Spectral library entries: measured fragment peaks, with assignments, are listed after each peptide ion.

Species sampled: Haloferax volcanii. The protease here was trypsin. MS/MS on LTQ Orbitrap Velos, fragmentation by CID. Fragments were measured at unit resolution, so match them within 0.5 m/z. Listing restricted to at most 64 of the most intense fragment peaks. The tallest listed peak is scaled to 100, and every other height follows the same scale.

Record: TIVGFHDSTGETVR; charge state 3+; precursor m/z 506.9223
187.1 8
215.1 5 b2
326.2 2
329.3 2
331.4 1
343.3 2
408.3 2
409.4 1
435.7 2
439.9 1
441.9 2
443.5 2
444.6 2
449.0 6
449.8 3
457.5 2
458.6 2
460.9 1
462.2 2
464.4 2
465.6 2
467.2 2
468.4 2
470.5 4
471.4 2
472.5 3
473.5 3
474.7 2
475.4 2
478.6 2
479.3 2
524.8 2
558.7 1
563.4 2
566.6 3
574.9 3 y10++
577.4 3
583.0 2
588.6 3
590.5 2
596.3 2
597.3 2
603.6 16 y11++
606.1 2
611.8 1
612.8 2
615.1 1
623.8 2
624.6 3
625.7 2
634.8 3
635.5 2
638.1 2
638.7 1
643.8 3
644.5 2
653.1 100 y12++
653.9 3
655.6 2
659.7 2
673.1 2
683.5 4
700.5 1
709.6 1
Reliability: 0.99

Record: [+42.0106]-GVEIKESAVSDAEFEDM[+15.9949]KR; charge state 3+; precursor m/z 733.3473
224.1 25
357.3 27
389.4 39
419.9 43
477.3 28
501.5 22
515.5 21
528.6 22
565.4 44 y4
570.4 23
605.7 20
615.3 34
631.9 48
642.4 45
654.8 36
656.7 41
661.7 65
662.9 26
672.0 40 y11++
675.4 35 b18+++
679.0 42
682.4 23
684.5 51
686.9 49
690.3 32
693.0 21
697.7 44
700.0 37
702.3 27
703.8 29
707.4 33 y12++
749.5 28
774.4 22
778.5 35
788.5 26
797.6 30
806.6 20 y14-H2O++
810.0 25
819.3 44
834.7 30
836.9 33
841.5 100 y6
842.3 39
855.6 45
874.8 61 b16++
879.6 33 y15++
880.6 43
895.8 75
900.1 28
910.6 24
913.6 29
916.0 31
927.2 25 y16-H2O++
934.8 36
936.4 38 y16++
955.7 25 b9
968.1 22
988.6 26
1045.1 44
1085.8 28
1157.9 36
1232.6 24
1235.8 24
1292.6 24
Reliability: 0.95